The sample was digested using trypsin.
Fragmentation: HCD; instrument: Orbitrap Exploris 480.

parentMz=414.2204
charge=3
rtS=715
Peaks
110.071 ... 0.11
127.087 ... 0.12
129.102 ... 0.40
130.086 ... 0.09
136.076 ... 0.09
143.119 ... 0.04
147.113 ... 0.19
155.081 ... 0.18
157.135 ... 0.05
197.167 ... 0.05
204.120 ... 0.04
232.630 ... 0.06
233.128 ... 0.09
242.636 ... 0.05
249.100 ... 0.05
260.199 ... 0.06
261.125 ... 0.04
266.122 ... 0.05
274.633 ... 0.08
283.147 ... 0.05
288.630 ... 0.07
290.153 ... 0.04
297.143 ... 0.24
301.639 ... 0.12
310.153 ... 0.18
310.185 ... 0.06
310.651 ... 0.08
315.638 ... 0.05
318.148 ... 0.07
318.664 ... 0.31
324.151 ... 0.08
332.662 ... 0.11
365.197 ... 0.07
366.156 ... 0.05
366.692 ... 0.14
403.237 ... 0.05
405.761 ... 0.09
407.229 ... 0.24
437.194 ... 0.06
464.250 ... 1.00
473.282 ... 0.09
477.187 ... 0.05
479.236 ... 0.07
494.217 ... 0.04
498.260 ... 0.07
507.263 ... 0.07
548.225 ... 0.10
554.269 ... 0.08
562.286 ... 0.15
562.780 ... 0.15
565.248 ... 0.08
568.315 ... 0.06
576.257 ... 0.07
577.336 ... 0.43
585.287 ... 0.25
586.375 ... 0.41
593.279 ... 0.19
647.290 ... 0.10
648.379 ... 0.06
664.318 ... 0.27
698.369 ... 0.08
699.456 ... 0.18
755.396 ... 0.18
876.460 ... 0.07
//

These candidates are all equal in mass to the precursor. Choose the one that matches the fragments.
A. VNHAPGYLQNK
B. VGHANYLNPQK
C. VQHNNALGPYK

(C)

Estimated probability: 0.99
Peak annotations: imm. H at 110.07 | internal GP-CO at 127.09 | y_1-H2O+ at 129.10 | y_1-NH3+ at 130.09 | imm. Y at 136.08 | y_1+ at 147.11 | internal GP at 155.08 | y_3++ at 204.12 | y_4++ at 232.63 | internal PY-CO at 233.13 | internal PY at 261.13 | b_5-NH3++ at 288.63 | b_5++ at 297.14 | internal GPY at 318.15 | b_6-NH3++ at 324.15 | b_6++ at 332.66 | b_3+ at 365.20 | y_3+ at 407.23 | internal HNNA at 437.19 | y_4+ at 464.25 | b_4+ at 479.24 | y_9++ at 507.26 | y_10-NH3++ at 562.78 | b_5-NH3+ at 576.26 | y_5+ at 577.34 | b_5+ at 593.28 | b_6-NH3+ at 647.29 | y_6+ at 648.38 | b_6+ at 664.32 | y_8+ at 876.46
Likely interfering peptide: AGLSSTYK (2+), giving y_4+ at 498.26 | y_5+ at 585.29 | y_6+ at 698.37 | y_7+ at 755.40